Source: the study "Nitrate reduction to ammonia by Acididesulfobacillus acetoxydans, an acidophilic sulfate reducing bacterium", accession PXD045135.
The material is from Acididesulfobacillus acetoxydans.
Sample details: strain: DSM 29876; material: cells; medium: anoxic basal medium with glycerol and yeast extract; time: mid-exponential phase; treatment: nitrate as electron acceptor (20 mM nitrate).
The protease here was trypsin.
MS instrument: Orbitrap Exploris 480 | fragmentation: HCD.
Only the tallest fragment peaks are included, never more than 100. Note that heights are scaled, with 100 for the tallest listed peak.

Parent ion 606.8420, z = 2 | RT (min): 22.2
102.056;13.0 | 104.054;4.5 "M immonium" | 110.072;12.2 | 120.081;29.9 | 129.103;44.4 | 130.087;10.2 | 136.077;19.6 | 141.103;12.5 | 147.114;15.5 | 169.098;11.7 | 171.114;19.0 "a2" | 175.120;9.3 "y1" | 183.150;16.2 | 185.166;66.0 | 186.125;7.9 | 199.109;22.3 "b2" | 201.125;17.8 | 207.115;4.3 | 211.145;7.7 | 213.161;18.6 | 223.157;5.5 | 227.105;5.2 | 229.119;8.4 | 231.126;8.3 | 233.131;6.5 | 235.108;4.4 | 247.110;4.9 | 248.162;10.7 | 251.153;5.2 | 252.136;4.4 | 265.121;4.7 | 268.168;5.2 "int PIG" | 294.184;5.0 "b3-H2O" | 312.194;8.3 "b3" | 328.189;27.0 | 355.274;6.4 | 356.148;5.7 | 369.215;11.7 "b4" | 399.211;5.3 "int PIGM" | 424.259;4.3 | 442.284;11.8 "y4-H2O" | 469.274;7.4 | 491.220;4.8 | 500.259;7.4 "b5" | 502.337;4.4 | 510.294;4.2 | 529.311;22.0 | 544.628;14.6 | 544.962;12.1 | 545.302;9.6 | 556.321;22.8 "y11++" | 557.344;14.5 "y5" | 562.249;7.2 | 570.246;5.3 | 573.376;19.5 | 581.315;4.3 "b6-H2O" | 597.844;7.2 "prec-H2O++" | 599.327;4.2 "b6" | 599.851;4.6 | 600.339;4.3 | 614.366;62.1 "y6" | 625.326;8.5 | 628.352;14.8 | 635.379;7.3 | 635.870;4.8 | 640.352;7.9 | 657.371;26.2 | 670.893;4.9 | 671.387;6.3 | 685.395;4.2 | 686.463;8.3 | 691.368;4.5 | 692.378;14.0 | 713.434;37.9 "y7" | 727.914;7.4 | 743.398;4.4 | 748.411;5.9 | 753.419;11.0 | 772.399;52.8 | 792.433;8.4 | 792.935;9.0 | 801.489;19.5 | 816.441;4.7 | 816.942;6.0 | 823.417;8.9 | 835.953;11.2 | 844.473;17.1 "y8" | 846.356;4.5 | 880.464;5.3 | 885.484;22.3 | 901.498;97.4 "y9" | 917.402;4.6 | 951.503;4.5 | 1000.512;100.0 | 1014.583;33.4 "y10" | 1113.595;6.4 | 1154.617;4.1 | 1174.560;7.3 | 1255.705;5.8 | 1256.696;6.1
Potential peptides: {"TPIGMVGPVVSR": 0.90}
Modifications: none; Explained intensity: 30%; Cleavages seen: 8 of 11; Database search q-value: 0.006; Protein match: Type II secretion system protein E (DEACI_1506, A0A8S0VX44); Location: 352-363; Protein's organism: Acididesulfobacillus acetoxydans; Precursor neutral mass: 1211.669 Da; Residues the ladder does not order: P8-S11
Probable co-eluting peptide: GKHIEVTDALKDYVTK [z=3] - y1 147.11, b2 186.13, y2 248.16, y4 510.29, y5 625.33, y6 753.42, b8 880.46